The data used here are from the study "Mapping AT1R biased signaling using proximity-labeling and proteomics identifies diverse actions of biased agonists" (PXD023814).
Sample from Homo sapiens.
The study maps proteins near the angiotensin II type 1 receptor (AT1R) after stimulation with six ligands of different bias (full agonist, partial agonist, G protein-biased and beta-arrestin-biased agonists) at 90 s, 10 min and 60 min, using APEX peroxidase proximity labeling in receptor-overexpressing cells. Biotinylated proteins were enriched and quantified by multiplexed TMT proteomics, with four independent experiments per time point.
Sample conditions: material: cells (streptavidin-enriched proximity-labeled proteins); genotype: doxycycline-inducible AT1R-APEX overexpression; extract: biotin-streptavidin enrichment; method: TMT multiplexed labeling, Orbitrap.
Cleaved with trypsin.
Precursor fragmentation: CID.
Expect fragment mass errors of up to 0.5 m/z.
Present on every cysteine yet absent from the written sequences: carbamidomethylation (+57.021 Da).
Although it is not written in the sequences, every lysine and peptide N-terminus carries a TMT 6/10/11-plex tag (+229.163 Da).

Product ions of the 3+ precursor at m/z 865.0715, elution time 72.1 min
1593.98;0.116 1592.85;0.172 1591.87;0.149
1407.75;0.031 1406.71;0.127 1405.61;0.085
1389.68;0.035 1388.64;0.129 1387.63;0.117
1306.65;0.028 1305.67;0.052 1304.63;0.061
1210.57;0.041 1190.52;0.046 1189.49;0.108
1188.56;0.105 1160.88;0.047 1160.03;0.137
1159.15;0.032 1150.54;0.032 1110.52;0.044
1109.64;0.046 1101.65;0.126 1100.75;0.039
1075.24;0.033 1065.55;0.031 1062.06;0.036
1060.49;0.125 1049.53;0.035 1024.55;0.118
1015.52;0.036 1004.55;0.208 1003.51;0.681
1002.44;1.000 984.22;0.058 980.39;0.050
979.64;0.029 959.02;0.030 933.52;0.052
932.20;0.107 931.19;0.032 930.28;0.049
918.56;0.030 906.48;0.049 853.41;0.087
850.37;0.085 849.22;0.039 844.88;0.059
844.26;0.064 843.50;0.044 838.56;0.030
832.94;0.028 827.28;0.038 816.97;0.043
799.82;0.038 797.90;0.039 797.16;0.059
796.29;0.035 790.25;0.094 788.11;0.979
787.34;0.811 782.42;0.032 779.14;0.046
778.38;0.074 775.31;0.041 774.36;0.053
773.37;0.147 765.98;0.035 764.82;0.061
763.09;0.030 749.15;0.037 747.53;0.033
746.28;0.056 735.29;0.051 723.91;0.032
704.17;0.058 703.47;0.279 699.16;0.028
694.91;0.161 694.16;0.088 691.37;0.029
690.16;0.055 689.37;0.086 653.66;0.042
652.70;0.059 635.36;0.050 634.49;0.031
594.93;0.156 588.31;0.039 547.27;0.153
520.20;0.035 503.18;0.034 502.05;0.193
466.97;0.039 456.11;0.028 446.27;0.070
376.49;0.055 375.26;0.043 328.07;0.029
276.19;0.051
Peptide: ICEGGWQDETWPDGWTAVTR, very high, 99%
PTMs: only the fixed ones
Molecular formula: C112[13C]4H166N29[15N]O36S
Mass error: +0.8 ppm
Intensity explained: 46%
Measured neutral mass: 2592.193 Da
Peptide ends: one end was not made by the enzyme
Peak assignments: {"y9": 1002.44, "b11-H2O 2+": 787.34, "y9 isotope": 1003.51, "b10 2+": 703.47, "y9 2+": 502.05, "y10 2+": 594.93, "y5": 547.27, "y7-NH3": 773.37, "b7": 1060.49, "b10-H2O": 1387.63, "y10": 1188.56, "y7": 790.25, "b4": 689.37, "b10": 1405.61, "y4": 446.27, "b9": 1304.63, "b12 2+": 844.88, "b5": 746.28, "y7-NH3 isotope": 774.36, "b9 isotope": 1305.67, "y2": 276.19, "y3": 375.26, "b11 2+": 796.29}